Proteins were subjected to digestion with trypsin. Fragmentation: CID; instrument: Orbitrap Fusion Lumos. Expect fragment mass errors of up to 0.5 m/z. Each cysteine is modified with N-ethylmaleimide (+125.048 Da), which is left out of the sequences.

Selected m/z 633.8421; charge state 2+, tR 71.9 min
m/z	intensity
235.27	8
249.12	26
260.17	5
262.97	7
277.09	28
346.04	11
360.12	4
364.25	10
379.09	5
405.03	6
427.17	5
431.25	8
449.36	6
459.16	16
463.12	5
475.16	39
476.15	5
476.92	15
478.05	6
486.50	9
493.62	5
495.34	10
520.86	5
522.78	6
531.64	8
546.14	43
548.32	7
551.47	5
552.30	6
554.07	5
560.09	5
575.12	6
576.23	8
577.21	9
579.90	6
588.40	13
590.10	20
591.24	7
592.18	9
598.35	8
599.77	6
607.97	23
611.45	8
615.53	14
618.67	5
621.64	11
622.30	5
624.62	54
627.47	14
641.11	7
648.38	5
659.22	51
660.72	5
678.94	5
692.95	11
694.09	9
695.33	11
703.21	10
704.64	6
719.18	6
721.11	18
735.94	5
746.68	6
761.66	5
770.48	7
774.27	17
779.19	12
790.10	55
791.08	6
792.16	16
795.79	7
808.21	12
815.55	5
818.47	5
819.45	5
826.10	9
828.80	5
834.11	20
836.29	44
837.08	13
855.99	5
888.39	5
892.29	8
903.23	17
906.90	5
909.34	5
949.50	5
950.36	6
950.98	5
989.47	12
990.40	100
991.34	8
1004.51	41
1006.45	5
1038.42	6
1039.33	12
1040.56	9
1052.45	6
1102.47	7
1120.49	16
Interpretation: YLSIMLADNVK
Assignment confidence: firm, 99%
Other contenders: none in contention
Mods: none; Precursor mass error: +0.5 ppm; Precursor neutral mass: 1265.670 Da
Peak identities:
y3: 360.12
y4: 475.16
y5: 546.14
y6: 659.22
y7: 790.10
y8: 903.23
y9: 990.40
b2: 277.09
b4: 476.92
b5: 607.97
b6: 721.11
b7: 792.16
b10: 1120.49
y6-H2O: 641.11
b3-H2O: 346.04
b4-H2O: 459.16
b5-H2O: 590.10
b6-H2O: 703.21
b7-H2O: 774.27
b10-H2O: 1102.47
a2: 249.12
p-H2O(2+): 624.62
y4+i: 476.15
b4+i: 478.05
b5-H2O+i: 591.24
y7+i: 791.08
y9+i: 991.34